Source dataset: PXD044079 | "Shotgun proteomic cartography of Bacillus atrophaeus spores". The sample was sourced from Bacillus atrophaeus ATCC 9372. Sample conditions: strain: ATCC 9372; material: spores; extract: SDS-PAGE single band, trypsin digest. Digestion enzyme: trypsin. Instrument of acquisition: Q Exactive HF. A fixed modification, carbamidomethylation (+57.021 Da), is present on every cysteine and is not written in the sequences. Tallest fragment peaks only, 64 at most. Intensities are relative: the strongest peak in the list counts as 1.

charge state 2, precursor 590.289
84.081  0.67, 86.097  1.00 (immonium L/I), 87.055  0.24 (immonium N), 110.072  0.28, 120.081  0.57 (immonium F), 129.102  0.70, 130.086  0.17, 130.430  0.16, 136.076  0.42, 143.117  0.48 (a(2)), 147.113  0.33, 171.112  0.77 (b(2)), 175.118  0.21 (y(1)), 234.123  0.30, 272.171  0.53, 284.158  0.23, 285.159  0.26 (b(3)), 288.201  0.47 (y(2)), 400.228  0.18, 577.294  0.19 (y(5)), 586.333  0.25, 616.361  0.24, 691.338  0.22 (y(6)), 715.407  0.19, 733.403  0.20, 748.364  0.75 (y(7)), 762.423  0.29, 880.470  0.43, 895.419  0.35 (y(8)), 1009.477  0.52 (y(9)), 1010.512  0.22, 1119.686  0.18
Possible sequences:
1. VANFGNSSDLR, 0.99
Share of listed intensity explained: 50%
Cleavages seen: 7 of 10
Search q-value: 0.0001
Species: Bacillus atrophaeus
Neutral mass: 1178.563 Da